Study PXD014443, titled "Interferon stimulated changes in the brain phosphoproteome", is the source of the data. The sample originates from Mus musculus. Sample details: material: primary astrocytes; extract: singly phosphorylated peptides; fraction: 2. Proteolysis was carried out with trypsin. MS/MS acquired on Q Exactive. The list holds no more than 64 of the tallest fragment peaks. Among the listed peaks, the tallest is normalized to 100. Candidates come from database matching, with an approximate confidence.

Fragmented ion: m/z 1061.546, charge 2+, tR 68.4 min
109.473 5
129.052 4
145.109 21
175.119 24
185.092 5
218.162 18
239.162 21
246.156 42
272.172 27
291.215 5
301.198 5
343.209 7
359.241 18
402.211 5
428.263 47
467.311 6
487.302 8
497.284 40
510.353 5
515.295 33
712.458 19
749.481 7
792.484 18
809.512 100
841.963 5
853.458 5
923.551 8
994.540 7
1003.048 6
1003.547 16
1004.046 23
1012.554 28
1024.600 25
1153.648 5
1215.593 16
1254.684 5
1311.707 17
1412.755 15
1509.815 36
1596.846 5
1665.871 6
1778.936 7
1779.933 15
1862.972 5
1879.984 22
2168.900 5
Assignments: [(145.109, "cleaved tag"), (175.119, "y1"), (185.092, "internal SP"), (218.162, "a1"), (246.156, "b1"), (272.172, "y2"), (343.209, "y3"), (359.241, "b2"), (428.263, "b3-H3PO4"), (467.311, "internal PPK[iTRAQ4plex]"), (515.295, "b4-H3PO4"), (712.458, "y5"), (792.484, "y6-NH3"), (809.512, "y6"), (923.551, "y7"), (1012.554, "prec-H3PO4++"), (1024.600, "y8"), (1153.648, "y9"), (1215.593, "b11-H3PO4"), (1254.684, "y10"), (1311.707, "y11"), (1412.755, "y12"), (1509.815, "y13"), (1596.846, "y14"), (1665.871, "y15-H3PO4"), (1778.936, "y16-H3PO4"), (1779.933, "y16-H3PO4 isotope")]
Proposed peptide: [iTRAQ4plex]-TLS[Phospho]SPTGTETNPPK[iTRAQ4plex]APR [0.90]; or [iTRAQ4plex]-TLSS[Phospho]PTGTETNPPK[iTRAQ4plex]APR [0.10]
Modified residues: an iTRAQ 4-plex tag on the N-terminus, phosphorylation on S3 and an iTRAQ 4-plex tag on K14 | Molecular formula: C82[13C]6H149N24[15N]2O32P | Calculated mass: 2121.0711 Da | Intensity explained: 74% | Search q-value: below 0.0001 | Source protein: Cordon-bleu protein-like 1 (Cobll1, Q3UMF0) | Measured neutral mass: 2121.077 Da | Stretches of unproven order: P13-K14